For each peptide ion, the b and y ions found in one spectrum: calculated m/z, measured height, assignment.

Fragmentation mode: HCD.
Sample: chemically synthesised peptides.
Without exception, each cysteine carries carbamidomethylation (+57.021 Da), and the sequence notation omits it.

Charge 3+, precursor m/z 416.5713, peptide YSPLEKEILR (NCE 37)
175.119 63 y1
251.103 16 b2
288.203 35 y2
329.716 11 y5^2
394.237 4 y6^2
401.287 49 y3
450.779 13 y7^2
499.306 22 y8^2
530.330 66 y4
542.822 5 y9^2
658.425 73 y5
787.467 100 y6
900.551 58 y7
997.604 1 y8

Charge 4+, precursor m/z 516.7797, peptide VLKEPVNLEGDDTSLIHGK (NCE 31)
147.113 33 y1
204.134 64 y2
213.160 72 b2
284.184 10 y5^2
327.700 10 y6^2
333.713 5 b6^2
341.193 100 y3
341.255 10 b3
378.224 23 y7^2
390.734 13 b7^2
435.738 18 y8^2
447.276 8 b8^2
454.277 67 y4
470.297 31 b4
493.251 15 y9^2
521.762 64 y10^2
567.361 64 y5
586.283 33 y11^2
617.986 8 y17^3
642.825 21 y12^2
654.393 67 y6
666.419 18 b6
699.847 10 y13^2
749.381 5 y14^2
755.441 31 y7
780.461 33 b7
797.907 21 y15^2
862.459 10 b16^2
870.468 21 y8
893.545 5 b8
985.495 5 y9
1042.516 51 y10
1171.559 21 y11

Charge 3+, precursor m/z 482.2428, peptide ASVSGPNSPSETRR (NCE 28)
159.076 5 b2
258.145 1 b3
345.177 2 b4
522.265 15 y9^2
550.776 33 y10^2
594.292 100 y11^2
643.826 25 y12^2
687.342 9 y13^2

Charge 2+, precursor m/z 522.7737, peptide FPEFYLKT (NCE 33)
245.128 12 b2
374.171 28 b3
449.239 100 y7^2
521.239 4 b4
524.308 8 y4
671.376 22 y5
800.419 23 y6
897.472 13 y7

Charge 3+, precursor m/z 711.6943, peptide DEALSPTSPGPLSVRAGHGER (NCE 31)
175.119 3 y1
245.077 27 b2
316.114 36 b3
429.198 6 b4
516.230 5 b5
589.823 1 y11^2
618.334 2 y12^2
666.860 19 y13^2
710.376 9 y14^2
760.900 7 y15^2
809.426 100 y16^2
852.942 64 y17^2
909.484 12 y18^2
945.003 4 y19^2

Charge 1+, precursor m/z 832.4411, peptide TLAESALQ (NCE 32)
147.076 99 y1
215.139 90 b2
260.160 100 y2
286.176 94 b3
415.219 41 b4
418.230 17 y4
502.251 17 b5
573.288 79 b6
686.372 13 b7